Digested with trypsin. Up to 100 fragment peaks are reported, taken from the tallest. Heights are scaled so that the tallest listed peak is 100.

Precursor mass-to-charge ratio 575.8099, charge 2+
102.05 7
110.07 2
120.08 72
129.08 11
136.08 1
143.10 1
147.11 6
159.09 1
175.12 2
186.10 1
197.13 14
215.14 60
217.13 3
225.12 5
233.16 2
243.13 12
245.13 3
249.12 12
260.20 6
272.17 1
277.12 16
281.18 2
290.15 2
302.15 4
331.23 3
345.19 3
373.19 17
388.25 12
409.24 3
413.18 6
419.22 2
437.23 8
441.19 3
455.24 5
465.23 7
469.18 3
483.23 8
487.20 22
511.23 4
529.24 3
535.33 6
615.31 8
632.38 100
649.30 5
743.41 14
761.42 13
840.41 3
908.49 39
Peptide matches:
  EIFEPFGALK 0.99
Modified residues: none
Chemical formula: C56H83N11O15
Calculated monoisotopic mass: 1149.6070 Da
Matched intensity: 75%
Bonds covered: 8 of 9
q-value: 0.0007
What each peak is: 147.11 is y1, 260.20 is y2, 331.23 is y3, 388.25 is y4, 535.33 is y5, 632.38 is y6, 761.42 is y7, 908.49 is y8, 243.13 is b2, 743.41 is y7-H2O, 225.12 is b2-H2O, 102.05 is a1, 215.14 is a2, 217.13 is internal PF-CO, 245.13 is internal PF, 249.12 is internal FE-CO, 277.12 is internal FE, 302.15 is internal PFG, 373.19 is internal PFGA, 120.08 is F immonium